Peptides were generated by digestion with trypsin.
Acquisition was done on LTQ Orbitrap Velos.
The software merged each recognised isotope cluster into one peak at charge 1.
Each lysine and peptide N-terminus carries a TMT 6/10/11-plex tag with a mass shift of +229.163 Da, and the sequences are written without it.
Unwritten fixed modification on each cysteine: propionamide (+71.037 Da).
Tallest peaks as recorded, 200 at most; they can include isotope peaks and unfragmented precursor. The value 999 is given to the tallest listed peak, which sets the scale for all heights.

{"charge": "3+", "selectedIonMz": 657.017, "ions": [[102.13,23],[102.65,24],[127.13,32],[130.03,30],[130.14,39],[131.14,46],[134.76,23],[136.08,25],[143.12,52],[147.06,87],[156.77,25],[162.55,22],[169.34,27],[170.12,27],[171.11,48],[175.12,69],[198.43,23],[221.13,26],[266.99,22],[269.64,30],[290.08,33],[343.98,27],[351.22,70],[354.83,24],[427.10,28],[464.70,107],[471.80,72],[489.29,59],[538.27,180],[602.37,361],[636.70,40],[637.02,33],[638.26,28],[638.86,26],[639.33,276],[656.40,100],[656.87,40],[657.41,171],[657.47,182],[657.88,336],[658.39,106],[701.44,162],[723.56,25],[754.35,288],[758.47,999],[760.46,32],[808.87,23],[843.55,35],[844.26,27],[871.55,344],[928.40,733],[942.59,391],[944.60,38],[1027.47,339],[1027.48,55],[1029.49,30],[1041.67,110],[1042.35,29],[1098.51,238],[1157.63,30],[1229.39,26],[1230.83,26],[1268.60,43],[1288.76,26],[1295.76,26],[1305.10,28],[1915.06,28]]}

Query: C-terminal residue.
It is arginine (R).

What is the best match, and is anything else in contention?
TTGLVGLAVCDTPHER, confident

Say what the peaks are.
758.47 (b6) | 928.40 (y7) | 942.59 (b8) | 602.37 (b4) | 871.55 (b7) | 1027.47 (y8) | 754.35 (y6) | 639.33 (y5) | 1098.51 (y9) | 538.27 (y4) | 701.44 (b5) | 1041.67 (b9) | 464.70 (y7 2+) | 175.12 (y1) | 489.29 (b3) | 143.12 (internal GL-CO) | 171.11 (internal GL) | 131.14 (reporter ion) | 130.14 (reporter ion) | 843.55 (a7) | 290.08 (internal CD) | 127.13 (reporter ion) | 269.64 (y4 2+)

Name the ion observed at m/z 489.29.
m/z 489.29 is due to b3, that is, the first 3 residues (TTG), charge 1+.